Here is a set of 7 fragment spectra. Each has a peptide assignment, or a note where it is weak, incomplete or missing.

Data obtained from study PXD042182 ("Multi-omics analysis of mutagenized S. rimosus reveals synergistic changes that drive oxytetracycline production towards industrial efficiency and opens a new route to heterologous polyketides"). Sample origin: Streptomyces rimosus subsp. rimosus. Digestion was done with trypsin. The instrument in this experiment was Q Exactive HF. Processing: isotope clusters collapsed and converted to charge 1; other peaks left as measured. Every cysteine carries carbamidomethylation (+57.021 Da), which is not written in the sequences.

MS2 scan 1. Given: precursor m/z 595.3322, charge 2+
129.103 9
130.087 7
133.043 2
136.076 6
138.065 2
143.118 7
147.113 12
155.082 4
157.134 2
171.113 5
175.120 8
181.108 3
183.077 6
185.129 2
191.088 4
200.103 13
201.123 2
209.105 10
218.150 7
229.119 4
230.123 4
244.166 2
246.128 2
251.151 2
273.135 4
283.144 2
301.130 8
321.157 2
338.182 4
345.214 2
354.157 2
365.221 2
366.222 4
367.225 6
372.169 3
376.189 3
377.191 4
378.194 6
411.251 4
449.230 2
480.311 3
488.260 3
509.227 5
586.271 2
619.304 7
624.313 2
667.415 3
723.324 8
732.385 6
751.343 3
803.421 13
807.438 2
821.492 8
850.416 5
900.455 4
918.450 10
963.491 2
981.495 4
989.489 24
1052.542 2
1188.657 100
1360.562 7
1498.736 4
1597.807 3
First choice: no confident match

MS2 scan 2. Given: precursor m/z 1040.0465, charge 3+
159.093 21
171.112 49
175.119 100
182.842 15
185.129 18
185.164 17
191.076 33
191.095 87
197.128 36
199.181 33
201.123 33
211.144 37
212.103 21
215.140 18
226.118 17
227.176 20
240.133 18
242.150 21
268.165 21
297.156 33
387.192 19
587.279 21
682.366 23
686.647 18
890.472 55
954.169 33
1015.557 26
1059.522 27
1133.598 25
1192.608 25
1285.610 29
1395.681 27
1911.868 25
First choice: no confident match

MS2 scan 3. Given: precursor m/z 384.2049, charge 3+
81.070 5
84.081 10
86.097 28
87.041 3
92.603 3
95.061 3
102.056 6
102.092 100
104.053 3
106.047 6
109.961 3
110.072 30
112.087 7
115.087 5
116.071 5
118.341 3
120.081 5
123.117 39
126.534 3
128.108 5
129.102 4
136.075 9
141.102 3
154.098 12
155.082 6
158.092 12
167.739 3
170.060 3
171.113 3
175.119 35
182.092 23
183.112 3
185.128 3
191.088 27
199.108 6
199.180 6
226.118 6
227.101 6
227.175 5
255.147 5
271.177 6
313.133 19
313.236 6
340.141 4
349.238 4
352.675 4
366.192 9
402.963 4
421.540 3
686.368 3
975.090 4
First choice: no confident match

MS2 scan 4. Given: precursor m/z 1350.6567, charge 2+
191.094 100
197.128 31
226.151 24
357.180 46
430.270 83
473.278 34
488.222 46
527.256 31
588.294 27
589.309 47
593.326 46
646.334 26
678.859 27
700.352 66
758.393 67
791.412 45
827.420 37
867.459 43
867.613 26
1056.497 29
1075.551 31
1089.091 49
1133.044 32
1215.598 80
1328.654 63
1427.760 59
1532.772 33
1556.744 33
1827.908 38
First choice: no confident match

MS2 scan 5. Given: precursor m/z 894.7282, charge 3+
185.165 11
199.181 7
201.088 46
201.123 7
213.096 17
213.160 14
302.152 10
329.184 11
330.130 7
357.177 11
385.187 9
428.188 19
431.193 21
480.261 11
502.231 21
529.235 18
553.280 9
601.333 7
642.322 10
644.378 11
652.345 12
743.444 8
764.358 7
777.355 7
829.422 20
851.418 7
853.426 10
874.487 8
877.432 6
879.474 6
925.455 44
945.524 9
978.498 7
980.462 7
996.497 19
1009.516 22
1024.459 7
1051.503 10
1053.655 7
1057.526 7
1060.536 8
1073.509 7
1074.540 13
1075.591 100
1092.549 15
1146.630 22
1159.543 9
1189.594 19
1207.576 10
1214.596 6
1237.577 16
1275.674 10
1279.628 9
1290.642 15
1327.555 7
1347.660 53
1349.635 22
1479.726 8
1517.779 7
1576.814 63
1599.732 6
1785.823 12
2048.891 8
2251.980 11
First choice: unidentified

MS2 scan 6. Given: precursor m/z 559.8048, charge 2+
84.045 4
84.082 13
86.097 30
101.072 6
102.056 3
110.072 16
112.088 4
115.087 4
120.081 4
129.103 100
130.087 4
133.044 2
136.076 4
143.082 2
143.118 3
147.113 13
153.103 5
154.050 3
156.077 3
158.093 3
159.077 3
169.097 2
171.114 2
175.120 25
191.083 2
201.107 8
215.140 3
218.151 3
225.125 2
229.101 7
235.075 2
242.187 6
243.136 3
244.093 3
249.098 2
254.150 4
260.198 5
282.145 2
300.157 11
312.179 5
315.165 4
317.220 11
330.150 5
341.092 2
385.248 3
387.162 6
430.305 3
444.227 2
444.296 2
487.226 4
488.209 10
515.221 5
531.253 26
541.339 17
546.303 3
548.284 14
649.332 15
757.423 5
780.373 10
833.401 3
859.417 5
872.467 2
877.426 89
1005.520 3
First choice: LKPMTPFER (confident, 98%)
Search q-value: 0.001
Matched peaks:
84.045 4 immonium E-H2O
84.082 13 immonium K-NH3
86.097 30 immonium L/I
101.072 6 n/a
102.056 3 immonium E
110.072 16 n/a
112.088 4 immonium R-NH3
115.087 4 n/a
120.081 4 immonium F
129.103 100 n/a
130.087 4 n/a
133.044 2 n/a
136.076 4 n/a
143.082 2 n/a
143.118 3 n/a
147.113 13 n/a
153.103 5 n/a
154.050 3 n/a
156.077 3 n/a
158.093 3 y1-NH3+
159.077 3 n/a
169.097 2 n/a
171.114 2 n/a
175.120 25 y1+
191.083 2 n/a
201.107 8 n/a
215.140 3 n/a
218.151 3 n/a
225.125 2 n/a
229.101 7 n/a
235.075 2 n/a
242.187 6 b2+
243.136 3 n/a
244.093 3 n/a
249.098 2 n/a
254.150 4 n/a
260.198 5 n/a
282.145 2 n/a
300.157 11 n/a
312.179 5 n/a
315.165 4 n/a
317.220 11 n/a
330.150 5 internal-PMT
341.092 2 n/a
385.248 3 n/a
387.162 6 n/a
430.305 3 n/a
444.227 2 n/a
444.296 2 n/a
487.226 4 n/a
488.209 10 n/a
515.221 5 n/a
531.253 26 y4-NH3+
541.339 17 n/a
546.303 3 n/a
548.284 14 y4+
649.332 15 y5+
757.423 5 n/a
780.373 10 y6+
833.401 3 n/a
859.417 5 y7-H2O+
872.467 2 n/a
877.426 89 y7+
1005.520 3 y8+

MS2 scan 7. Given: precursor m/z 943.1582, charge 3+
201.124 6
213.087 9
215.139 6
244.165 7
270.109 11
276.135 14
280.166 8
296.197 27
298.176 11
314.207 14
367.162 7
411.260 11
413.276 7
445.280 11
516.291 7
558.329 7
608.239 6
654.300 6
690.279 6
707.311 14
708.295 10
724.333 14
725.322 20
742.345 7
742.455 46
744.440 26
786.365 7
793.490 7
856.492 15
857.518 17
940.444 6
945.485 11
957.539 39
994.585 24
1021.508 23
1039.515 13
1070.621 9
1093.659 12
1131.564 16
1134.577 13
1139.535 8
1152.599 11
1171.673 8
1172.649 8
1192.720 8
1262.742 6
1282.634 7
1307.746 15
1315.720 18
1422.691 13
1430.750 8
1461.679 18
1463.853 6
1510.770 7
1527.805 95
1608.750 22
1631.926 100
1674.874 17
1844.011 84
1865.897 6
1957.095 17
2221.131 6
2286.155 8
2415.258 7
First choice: unknown